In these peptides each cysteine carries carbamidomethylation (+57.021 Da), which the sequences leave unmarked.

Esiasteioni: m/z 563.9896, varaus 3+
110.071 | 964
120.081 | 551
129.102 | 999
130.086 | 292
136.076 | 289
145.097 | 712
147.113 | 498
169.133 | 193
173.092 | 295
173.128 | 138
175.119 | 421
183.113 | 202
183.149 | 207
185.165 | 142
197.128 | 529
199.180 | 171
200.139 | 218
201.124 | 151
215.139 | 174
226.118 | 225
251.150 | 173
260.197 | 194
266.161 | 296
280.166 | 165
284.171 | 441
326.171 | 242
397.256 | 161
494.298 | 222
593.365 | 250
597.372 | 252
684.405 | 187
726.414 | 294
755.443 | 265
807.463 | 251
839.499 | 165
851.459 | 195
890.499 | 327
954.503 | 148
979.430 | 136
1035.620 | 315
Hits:
1. [Gln->pyro-Glu]-QLTSNKPVLESLLHK [very strong]
Molecular formula: C76H128N20O23
Theoretical neutral mass: 1688.9461 Da
Matched intensity: 47%
Bond coverage: 8 of 14
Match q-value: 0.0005
Residues the ladder does not order: Q1-T3, S4-K6, P7-V8, S11-L12
Assignments: 147.113 [y1+ +K] | 284.171 [y2+ +H] | 397.256 [y3+ +L] | 597.372 [y5+ +SL] | 726.414 [y6+ +E] | 839.499 [y7+ +L] | 1035.620 [y9+ +PV] | 326.171 [b3+ +[Gln->pyro-Glu]-QLT] | 851.459 [b8+] | 129.102 [y1-H2O+] | 130.086 [y1-NH3+] | 266.161 [y2-H2O+] | 197.128 [a2+] | 110.071 [immonium H]

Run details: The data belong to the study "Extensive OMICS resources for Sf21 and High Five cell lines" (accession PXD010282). Organisms in this study: Spodoptera frugiperda and Trichoplusia ni. The sample: strain: Sf21; material: cells; extract: tryptic peptides, high pH reversed-phase prefractionated; method: MaxQuant Andromeda peak list, HCD FTMS. Enzymatic digestion was performed using trypsin. Note that fragments of known charge are reported as if singly charged.